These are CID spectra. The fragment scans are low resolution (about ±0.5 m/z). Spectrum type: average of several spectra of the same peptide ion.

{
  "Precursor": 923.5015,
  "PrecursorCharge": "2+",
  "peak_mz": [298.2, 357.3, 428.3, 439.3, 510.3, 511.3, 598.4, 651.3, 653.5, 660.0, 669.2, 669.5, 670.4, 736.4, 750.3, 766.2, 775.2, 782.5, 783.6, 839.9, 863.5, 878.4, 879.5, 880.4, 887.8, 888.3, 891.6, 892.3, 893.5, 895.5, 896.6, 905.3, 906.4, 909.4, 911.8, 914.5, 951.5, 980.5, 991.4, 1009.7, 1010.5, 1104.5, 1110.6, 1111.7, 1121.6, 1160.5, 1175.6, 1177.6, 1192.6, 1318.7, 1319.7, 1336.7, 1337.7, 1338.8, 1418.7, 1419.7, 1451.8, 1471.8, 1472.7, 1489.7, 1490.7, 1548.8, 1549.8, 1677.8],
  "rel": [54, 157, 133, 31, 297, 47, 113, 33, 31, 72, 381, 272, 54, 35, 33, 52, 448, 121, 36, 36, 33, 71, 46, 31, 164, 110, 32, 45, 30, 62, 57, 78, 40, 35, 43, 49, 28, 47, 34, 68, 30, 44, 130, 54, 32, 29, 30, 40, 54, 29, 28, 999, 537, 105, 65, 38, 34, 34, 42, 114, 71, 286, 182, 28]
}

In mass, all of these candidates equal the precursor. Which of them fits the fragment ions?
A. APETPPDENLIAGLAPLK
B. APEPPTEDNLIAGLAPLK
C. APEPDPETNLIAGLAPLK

It's C: APEPDPETNLIAGLAPLK. b and y ions with a match: 17 for A, 18 for B and 23 for C.

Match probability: 99%
Identified fragments:
y3: 357.3
y4: 428.3
y6: 598.4
y7: 669.5
y8: 782.5
y9: 895.5
y10: 1009.7
y11: 1110.6
y13: 1336.7
y14: 1451.8
y15: 1548.8
y15 2+: 775.2
y16: 1677.8
y17 2+: 887.8
b3: 298.2
b5: 510.3
b7: 736.4
b9: 951.5
b11: 1177.6
b14: 1418.7
b15: 1489.7
y13-H2O: 1318.7
b11-NH3: 1160.5
b15-H2O: 1471.8
b15-NH3: 1472.7
p-H2O 2+: 914.5
b5 isotope: 511.3
y7 isotope: 670.4
y8 isotope: 783.6
y11 isotope: 1111.7
y13 isotope: 1337.7
b14 isotope: 1419.7
b15 isotope: 1490.7
y15 isotope: 1549.8